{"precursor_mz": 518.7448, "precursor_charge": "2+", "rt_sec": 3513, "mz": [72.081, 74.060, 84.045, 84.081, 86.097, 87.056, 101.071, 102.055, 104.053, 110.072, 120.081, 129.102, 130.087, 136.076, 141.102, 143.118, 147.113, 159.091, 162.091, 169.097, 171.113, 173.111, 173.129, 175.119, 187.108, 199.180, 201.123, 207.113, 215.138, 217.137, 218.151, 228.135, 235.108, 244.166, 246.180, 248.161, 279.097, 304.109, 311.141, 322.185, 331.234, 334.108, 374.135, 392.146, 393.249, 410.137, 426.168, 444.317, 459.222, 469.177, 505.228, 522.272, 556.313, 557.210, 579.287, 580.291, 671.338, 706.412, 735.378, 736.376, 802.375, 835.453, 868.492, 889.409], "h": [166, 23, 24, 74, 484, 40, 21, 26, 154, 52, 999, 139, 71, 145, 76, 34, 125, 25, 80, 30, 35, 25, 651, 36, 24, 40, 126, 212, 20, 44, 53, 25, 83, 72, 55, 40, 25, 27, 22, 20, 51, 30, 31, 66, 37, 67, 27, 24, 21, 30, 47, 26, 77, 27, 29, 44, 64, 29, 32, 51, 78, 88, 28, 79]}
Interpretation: FSMDYFVK
Confidence: secure, 99%
PTMs: none
Molecular formula: C50H69N9O13S
Monoisotopic mass: 1035.4736 Da
Mass error: +1.4 ppm
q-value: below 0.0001
Explained peaks: 120.081 imm(F), 207.113 a2, 72.081 imm(V), 104.053 imm(M), 136.076 imm(Y), 129.102 y1-H2O, 147.113 y1, 235.108 b2, 889.409 y7, 802.375 y6, 556.313 y4, 84.081 imm(K-NH3), 130.087 y1-NH3, 410.137 internal MDY, 671.338 y5, 246.180 y2, 393.249 y3, 334.108 internal SMD, 426.168 internal DYF, 279.097 internal DY, 311.141 internal YF
Looks chimeric with: SIEFDIIAK, charge 2, m/z 518.29; its peaks: 201.123 b2, 218.151 y2, 331.234 y3, 444.317 y4, 706.412 y6, 835.453 y7

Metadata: The sample was obtained from Maribacter sp. MAR_2009_72. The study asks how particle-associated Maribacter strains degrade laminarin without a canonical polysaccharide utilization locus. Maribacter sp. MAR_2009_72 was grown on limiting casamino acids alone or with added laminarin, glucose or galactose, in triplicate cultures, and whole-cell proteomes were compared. Experimental condition: strain: MAR_2009_72 (DSM 29384); material: cells; medium: HaHa_100V with 0.3 g/L casamino acids; treatment: galactose; dose: 2 g/L; time: harvest at OD600 0.25. The peptides result from digestion with trypsin. Which instrument and fragmentation? Q Exactive HF and HCD.